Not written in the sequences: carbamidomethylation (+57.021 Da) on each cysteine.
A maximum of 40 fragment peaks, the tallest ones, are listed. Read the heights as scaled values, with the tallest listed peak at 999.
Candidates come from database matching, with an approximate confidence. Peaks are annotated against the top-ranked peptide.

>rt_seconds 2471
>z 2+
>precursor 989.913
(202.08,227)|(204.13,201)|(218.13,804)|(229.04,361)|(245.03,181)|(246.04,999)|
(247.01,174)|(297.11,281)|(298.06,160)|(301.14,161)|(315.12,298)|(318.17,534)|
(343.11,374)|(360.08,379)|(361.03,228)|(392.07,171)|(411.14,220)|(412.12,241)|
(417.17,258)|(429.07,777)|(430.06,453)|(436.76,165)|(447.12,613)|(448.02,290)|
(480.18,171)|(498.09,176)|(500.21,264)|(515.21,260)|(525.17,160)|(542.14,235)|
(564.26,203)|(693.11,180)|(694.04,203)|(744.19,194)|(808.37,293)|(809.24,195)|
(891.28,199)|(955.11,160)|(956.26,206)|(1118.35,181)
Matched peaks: y2 (204.13); a2 (218.13); b2-17 (229.04); b2 (246.04); y3-17 (301.14); y3 (318.17); b3-17 (343.11); b3 (360.08); y4 (417.17); b4-18 (429.07); b4 (447.12); b5-18 (542.14); y5 (564.26); y7 (808.37); y7 iso1 (809.24); y9 (1118.35)
Shortlist:
1. NMNSIADDYFDEM[+15.9949]VNGK | firm, 99%
Monoisotopic mass: 1977.8084 Da | Intensity explained: 56% | Cleavages seen: 9 of 16 | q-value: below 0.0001 | Source protein: Alkaline phosphatase 3 (phoB, P19405) | Position in protein: 167-183 | Organism: Bacillus subtilis | Measured neutral mass: 1977.811 Da | Order not fixed by the main ion series: N1-M2, I5-D8, Y9-F10, D11-E12, G16-K17

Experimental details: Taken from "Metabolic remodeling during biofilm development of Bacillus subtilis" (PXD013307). Origin (species): Bacillus subtilis subsp. subtilis NCIB 3610 = ATCC 6051 = DSM 10. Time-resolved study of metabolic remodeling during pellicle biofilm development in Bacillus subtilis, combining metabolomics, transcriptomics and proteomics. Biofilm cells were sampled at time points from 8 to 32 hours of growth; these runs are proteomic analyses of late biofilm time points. Conditions of this sample: strain: NCIB 3610; material: pellicle biofilm cells; time: 28 h. The digestion used trypsin. Fragmentation = HCD. MS2 resolution: low (0.5 m/z tolerance).